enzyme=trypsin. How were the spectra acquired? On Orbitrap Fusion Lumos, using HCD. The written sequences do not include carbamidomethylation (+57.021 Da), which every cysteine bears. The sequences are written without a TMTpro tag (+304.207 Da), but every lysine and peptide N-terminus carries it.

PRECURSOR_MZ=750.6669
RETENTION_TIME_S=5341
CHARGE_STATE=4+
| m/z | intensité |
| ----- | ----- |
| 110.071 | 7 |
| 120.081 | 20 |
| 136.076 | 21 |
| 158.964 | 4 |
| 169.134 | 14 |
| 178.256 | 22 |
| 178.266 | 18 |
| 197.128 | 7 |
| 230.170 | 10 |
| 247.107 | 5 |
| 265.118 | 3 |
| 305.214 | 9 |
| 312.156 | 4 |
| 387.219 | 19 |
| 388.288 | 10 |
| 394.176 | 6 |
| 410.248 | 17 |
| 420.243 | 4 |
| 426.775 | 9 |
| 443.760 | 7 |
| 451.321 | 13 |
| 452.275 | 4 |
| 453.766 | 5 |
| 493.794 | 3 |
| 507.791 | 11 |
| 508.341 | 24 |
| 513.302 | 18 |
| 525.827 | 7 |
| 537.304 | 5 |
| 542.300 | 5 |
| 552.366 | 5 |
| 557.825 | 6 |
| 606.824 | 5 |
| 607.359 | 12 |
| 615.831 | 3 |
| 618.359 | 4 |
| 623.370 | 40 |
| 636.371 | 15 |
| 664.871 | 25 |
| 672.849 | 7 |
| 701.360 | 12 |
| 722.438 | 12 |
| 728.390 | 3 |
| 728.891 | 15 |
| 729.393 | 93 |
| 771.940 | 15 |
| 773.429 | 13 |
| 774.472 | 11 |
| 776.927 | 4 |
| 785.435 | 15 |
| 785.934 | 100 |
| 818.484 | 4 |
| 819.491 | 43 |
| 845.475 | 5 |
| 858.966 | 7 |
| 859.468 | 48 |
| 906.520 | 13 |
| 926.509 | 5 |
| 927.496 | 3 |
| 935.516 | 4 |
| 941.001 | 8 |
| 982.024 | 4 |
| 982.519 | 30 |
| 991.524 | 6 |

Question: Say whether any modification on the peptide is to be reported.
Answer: Modifications to report: none.

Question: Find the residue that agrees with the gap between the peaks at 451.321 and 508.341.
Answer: The residue mass of glycine (G) is 57.021, which matches the gap of 57.020.

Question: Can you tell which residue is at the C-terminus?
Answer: The residue is lysine (K).

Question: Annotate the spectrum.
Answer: Imm-F (120.081), Imm-Y (136.076), internal-PV-CO (169.134), internal-PV (197.128), internal-TY-H2O (247.107), internal-TY (265.118), tag ion (305.214), b1 (420.243), b2++ (426.775), y1 (451.321), y2 (508.341), b4++ (525.827), b5++ (607.359), b6++ (664.871), b7++ (729.393), y11++ (771.940), b8-H2O++ (776.927), b8++ (785.934), b9++ (859.468), b10++ (941.001), b11-H2O++ (982.519), b11++ (991.524)

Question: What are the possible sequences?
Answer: DKPTYDEIFYTLSPVNGK
Estimated confidence: 0.90

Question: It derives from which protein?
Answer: EH domain-containing protein 1 (Ehd1, Q9WVK4), residues 444 to 461.

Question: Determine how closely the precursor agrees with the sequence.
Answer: The theoretical m/z is 750.6691, which gives an error of -2.9 ppm.

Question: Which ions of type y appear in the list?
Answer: y1, y2 and y11.

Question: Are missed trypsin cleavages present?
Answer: No.